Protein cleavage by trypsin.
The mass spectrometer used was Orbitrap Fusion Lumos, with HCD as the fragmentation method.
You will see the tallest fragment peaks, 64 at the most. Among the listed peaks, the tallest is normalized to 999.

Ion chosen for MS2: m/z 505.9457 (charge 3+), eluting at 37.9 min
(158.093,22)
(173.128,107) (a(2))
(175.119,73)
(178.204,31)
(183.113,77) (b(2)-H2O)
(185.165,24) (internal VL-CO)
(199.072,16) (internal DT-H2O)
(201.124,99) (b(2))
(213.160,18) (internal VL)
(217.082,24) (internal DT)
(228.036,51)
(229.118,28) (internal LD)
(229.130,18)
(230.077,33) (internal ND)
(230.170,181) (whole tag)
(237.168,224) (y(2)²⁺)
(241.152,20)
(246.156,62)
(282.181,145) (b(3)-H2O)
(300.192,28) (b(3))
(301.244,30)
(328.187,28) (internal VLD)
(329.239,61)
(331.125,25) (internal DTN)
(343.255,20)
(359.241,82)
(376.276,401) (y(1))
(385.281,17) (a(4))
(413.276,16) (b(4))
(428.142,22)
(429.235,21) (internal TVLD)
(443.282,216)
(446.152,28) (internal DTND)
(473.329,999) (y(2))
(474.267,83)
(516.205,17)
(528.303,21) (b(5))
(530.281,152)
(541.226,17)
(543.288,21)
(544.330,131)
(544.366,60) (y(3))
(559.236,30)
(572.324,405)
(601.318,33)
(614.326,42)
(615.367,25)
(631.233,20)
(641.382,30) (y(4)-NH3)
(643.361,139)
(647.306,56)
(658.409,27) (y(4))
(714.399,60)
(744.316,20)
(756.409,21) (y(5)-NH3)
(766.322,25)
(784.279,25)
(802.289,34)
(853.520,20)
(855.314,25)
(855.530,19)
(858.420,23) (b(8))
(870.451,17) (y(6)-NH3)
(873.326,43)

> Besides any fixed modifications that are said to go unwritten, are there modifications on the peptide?
Yes, list a TMT 6/10/11-plex tag on K12.

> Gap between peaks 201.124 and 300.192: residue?
Measured gap 99.068 versus residue mass 99.068: a match to valine (V).

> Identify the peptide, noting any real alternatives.
VTVLDTNDNAPK[+229.1629]
Confidence: confident

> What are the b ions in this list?
b2, b3, b4, b5 and b8.